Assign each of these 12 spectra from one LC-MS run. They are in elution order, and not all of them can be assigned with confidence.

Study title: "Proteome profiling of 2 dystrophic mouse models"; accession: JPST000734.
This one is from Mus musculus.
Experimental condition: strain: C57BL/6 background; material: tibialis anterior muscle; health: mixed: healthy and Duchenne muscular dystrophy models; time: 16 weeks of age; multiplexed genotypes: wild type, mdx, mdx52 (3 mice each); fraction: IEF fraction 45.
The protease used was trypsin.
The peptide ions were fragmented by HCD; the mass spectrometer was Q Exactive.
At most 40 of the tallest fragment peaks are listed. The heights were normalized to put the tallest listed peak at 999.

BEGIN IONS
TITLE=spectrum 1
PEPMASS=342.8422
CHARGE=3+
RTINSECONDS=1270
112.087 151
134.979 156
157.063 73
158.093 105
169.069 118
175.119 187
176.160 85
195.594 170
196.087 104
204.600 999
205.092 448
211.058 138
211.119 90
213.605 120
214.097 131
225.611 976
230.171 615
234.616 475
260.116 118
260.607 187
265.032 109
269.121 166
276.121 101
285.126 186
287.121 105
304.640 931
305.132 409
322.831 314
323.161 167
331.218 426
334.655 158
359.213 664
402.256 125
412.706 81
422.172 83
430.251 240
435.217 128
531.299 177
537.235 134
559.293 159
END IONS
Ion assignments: none
Interpretation: not identified
Observed mass: 1025.505 Da

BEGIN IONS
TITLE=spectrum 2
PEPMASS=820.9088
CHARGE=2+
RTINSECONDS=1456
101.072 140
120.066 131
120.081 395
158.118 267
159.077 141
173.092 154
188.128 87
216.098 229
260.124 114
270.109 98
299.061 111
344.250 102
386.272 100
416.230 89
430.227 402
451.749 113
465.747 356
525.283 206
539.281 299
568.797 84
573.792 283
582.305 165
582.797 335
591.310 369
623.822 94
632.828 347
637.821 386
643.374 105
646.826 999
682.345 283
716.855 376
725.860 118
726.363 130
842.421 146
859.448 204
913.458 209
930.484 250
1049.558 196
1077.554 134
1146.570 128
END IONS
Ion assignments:
120.066: y1
386.272: b1
643.374: b3
859.448: b5
930.484: b6
465.747: b6++
1077.554: b7
539.281: b7++
582.797: b8++
646.826: b9++
682.345: b10++
725.860: b11++
173.092: y2-H2O
260.124: y3-H2O
842.421: b5-NH3
913.458: b6-NH3
1146.570: b8-H2O
573.792: b8-H2O++
637.821: b9-H2O++
716.855: b11-H2O++
1049.558: a7
159.077: internal AS
216.098: internal SQ
101.072: Q immonium
120.081: F immonium
726.363: b11++ isotope
Interpretation: (tmt)-RQESEAFSQASAT
Est. probability: 99%
Organism: Mus musculus | Observed mass: 1639.803 Da

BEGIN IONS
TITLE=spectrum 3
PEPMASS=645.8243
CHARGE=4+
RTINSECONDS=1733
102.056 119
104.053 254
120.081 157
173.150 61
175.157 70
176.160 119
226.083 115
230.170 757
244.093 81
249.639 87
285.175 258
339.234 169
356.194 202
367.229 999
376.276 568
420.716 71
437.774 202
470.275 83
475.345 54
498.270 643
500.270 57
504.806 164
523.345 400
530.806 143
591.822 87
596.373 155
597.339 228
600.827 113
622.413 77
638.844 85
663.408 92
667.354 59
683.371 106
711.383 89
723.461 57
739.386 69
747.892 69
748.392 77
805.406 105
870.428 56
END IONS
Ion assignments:
376.276: y1
523.345: y2
622.413: y3
723.461: y4
504.806: y6++
683.371: y9++
747.892: y10++
805.406: y11++
367.229: b1
498.270: b2
249.639: b2++
597.339: b3
711.383: b4
356.194: b4++
420.716: b5++
339.234: a1
470.275: a2
226.083: internal NE-H2O
244.093: internal NE
102.056: E immonium
104.053: M immonium
120.081: F immonium
230.170: intact tag
748.392: y10++ isotope
Interpretation: (tmt)-HMVNEEDENQDRETVFK(tmt) as its M+2 isotope
Est. probability: 99%
Organism: Mus musculus | Observed mass: 2579.268 Da (M+2 peak)

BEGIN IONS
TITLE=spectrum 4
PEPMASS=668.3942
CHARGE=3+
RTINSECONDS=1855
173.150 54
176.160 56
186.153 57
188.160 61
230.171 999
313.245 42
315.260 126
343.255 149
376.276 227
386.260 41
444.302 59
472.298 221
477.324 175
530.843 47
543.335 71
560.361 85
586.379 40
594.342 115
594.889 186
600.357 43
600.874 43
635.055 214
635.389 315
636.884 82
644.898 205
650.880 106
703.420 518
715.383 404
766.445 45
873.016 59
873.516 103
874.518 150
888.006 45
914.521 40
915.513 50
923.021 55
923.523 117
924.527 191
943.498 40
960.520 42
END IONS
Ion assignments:
376.276: y1
477.324: y2
703.420: y4
530.843: y5++
644.898: y6++
766.445: y9++
343.255: b1
472.298: b2
543.335: b3
600.357: b4
715.383: b5
943.498: b6
650.880: b7++
315.260: a1
444.302: a2
586.379: internal K(succ)K(tmt)
230.171: intact tag
Interpretation: (tmt)-LEAGDK(succ)K(tmt)PETK(tmt)
Est. probability: 90%
Organism: Mus musculus | Observed mass: 2002.161 Da

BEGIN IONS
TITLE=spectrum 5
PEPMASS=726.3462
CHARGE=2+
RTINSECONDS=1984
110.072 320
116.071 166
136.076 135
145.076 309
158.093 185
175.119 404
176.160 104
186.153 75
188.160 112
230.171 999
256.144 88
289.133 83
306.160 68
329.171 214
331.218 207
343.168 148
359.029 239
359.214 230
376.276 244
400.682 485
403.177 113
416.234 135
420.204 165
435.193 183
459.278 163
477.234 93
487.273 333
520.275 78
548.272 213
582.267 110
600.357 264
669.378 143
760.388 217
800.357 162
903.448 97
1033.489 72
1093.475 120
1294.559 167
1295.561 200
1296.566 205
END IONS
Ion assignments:
175.119: y1
306.160: y2
420.204: y3
1093.475: y9
359.214: b1
416.234: b2
487.273: b3
600.357: b4
760.388: b5
903.448: b6
158.093: y1-NH3
289.133: y2-NH3
403.177: y3-NH3
331.218: a1
459.278: a3
230.171: intact tag
Interpretation: (tmt)-EGALC(cam)E(me)ENMR
Est. probability: 85%
Alternative assignments: other, probability 15%
Organism: Mus musculus | Observed mass: 1450.678 Da

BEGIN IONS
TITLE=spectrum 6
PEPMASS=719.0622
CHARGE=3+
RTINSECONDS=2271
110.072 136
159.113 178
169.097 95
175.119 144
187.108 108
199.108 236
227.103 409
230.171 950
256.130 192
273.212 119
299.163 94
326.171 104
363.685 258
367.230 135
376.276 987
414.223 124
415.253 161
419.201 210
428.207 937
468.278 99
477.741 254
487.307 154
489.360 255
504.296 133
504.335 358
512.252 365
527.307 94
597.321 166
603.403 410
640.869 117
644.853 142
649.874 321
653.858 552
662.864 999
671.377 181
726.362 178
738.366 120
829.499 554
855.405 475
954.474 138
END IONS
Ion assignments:
376.276: y1
504.335: y2
603.403: y3
829.499: y5
415.253: y5++
367.230: b1
468.278: b2
597.321: b3
299.163: b3++
726.362: b4
363.685: b4++
855.405: b5
428.207: b5++
954.474: b6
477.741: b6++
487.307: y2-NH3
419.201: b5-H2O++
512.252: b7-H2O++
159.113: internal VS-CO
169.097: internal VS-H2O
187.108: internal VS
199.108: internal PE-CO
227.103: internal PE
326.171: internal VPE
110.072: H immonium
230.171: intact tag
Interpretation: (tmt)-HTEEEVSVSVPEVQK(tmt)
Est. probability: 99%
Organism: Mus musculus | Observed mass: 2154.165 Da

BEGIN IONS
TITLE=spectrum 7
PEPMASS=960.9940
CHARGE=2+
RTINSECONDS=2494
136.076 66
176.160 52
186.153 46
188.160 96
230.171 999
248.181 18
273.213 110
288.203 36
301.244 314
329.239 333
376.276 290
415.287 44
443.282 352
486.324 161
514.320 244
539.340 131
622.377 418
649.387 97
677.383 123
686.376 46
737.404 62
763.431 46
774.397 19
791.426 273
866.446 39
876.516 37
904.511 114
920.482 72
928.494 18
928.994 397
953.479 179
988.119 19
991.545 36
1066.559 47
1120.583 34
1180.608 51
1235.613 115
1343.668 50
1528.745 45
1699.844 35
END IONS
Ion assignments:
376.276: y1
539.340: y2
686.376: y3
329.239: b1
443.282: b2
514.320: b3
677.383: b4
791.426: b5
904.511: b6
991.545: b7
1120.583: b8
1235.613: b9
622.377: y3-CH4SO
737.404: y4-CH4SO
866.446: y5-CH4SO
953.479: y6-CH4SO
1066.559: y7-CH4SO
1180.608: y8-CH4SO
1343.668: y9-CH4SO
1528.745: y11-CH4SO
774.397: b5-NH3
301.244: a1
415.287: a2
486.324: a3
649.387: a4
763.431: a5
876.516: a6
928.994: precursor-CH4SO++
136.076: Y immonium
230.171: intact tag
Interpretation: (tmt)-VNAYNISEN(deam)M(ox)YK(tmt)
Est. probability: 90%
Organism: Mus musculus | Observed mass: 1919.973 Da

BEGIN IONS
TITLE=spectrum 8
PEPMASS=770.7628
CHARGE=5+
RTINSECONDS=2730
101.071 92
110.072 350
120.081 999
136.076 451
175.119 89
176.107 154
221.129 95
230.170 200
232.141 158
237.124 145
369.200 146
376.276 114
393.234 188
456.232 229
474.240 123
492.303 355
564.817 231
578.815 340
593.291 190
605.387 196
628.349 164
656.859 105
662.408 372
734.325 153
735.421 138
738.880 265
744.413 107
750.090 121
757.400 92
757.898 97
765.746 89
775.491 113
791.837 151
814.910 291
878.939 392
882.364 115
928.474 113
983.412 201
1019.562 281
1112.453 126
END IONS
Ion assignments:
175.119: y1
232.141: y2
369.200: y3
456.232: y4
593.291: y5
882.364: y7
983.412: y8
1112.453: y9
734.325: y13++
791.837: y14++
393.234: b1
492.303: b2
605.387: b3
662.408: b4
775.491: b5
1019.562: b7
578.815: b8++
628.349: b9++
656.859: b10++
757.400: b12++
814.910: b13++
878.939: b14++
928.474: b15++
101.071: Q immonium
110.072: H immonium
120.081: F immonium
136.076: Y immonium
230.170: intact tag
757.898: b12++ isotope
Interpretation: (tmt)-YVIGLEDHVGSNDQVFTYN(deam)GANLETC(cam)EHSHGR as its M+1 isotope
Est. probability: 90%
Observed mass: 3848.778 Da (M+1 peak)

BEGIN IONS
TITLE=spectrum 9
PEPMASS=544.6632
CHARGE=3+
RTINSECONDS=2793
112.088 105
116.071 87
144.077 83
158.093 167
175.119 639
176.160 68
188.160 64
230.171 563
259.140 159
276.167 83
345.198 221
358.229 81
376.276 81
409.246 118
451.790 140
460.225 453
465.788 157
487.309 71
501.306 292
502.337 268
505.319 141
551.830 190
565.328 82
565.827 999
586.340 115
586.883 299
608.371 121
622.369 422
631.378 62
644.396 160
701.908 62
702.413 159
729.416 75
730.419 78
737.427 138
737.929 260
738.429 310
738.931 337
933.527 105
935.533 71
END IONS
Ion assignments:
175.119: y1
276.167: y2
502.337: y4
631.378: y5
702.413: y6
586.883: y8++
644.396: y9++
345.198: b1
460.225: b2
409.246: b3++
465.788: b4++
501.306: b5++
565.827: b6++
622.369: b7++
158.093: y1-NH3
259.140: y2-NH3
112.088: R-NH3 immonium
230.171: intact tag
Interpretation: (tmt)-DDK(tmt)LAQ(deam)LITR
Est. probability: 99%
Observed mass: 1630.968 Da

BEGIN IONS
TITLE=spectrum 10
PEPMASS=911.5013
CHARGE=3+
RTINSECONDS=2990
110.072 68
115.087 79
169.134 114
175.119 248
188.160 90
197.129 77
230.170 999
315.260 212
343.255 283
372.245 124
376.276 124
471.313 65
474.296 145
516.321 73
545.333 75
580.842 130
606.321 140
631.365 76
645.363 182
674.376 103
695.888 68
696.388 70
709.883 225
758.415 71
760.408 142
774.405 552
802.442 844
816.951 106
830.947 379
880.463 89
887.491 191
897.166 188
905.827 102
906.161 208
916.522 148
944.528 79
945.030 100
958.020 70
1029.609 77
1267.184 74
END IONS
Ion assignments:
175.119: y1
606.321: y5
802.442: y7
343.255: b1
474.296: b2
545.333: b3
674.376: b4
516.321: b5++
580.842: b6++
645.363: b7++
709.883: b8++
774.405: b9++
830.947: b10++
887.491: b11++
315.260: a1
169.134: internal PV-CO
197.129: internal PV
230.170: intact tag
Interpretation: (tmt)-IMAEK(tmt)EEEELLRPVTTTQR as its M+1 isotope
Est. probability: 90%
Organism: Mus musculus | Observed mass: 2731.482 Da (M+1 peak)

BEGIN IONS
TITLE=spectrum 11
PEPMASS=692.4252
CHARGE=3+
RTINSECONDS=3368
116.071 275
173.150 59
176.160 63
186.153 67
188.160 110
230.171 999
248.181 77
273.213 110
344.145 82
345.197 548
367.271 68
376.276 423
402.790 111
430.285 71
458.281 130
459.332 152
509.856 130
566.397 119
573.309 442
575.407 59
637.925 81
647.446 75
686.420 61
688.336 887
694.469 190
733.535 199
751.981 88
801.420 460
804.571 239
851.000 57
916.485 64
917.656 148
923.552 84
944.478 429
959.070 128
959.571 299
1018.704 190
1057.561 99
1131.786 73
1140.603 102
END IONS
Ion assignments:
376.276: y1
733.535: y2
367.271: y2++
917.656: y4
459.332: y4++
1018.704: y5
509.856: y5++
1131.786: y6
566.397: y6++
345.197: b1
686.420: precursor-NH3+++
230.171: intact tag
Interpretation: (tmt)-DGAIEDIITALK(tmt)K(tmt) as its M+1 isotope
Est. probability: 85%
Alternative assignments: other, probability 15%
Organism: Mus musculus | Observed mass: 2074.254 Da (M+1 peak)

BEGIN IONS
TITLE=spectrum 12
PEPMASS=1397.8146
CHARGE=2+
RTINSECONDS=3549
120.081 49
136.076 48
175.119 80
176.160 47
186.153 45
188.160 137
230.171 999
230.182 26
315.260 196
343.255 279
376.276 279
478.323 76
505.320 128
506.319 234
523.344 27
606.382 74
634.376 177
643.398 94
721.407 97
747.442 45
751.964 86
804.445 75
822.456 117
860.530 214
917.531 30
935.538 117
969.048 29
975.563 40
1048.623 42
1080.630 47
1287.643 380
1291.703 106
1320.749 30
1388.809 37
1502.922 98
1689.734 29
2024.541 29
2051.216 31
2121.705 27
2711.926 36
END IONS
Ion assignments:
376.276: y1
505.320: y2
747.442: y4
860.530: y5
975.563: y6
1502.922: y9
751.964: y9++
343.255: b1
506.319: b2
634.376: b3
721.407: b4
822.456: b5
935.538: b6
1048.623: b7
1291.703: b9
1080.630: b15++
804.445: b5-H2O
917.531: b6-H2O
315.260: a1
478.323: a2
606.382: a3
1388.809: precursor-NH3++
643.398: internal DGLK(tmt)
136.076: Y immonium
230.171: intact tag
Interpretation: (tmt)-LYQSTLLQDGLK(tmt)DLLEEK(tmt) as its M+1 isotope
Est. probability: 99%
Organism: Mus musculus | Observed mass: 2793.615 Da (M+1 peak)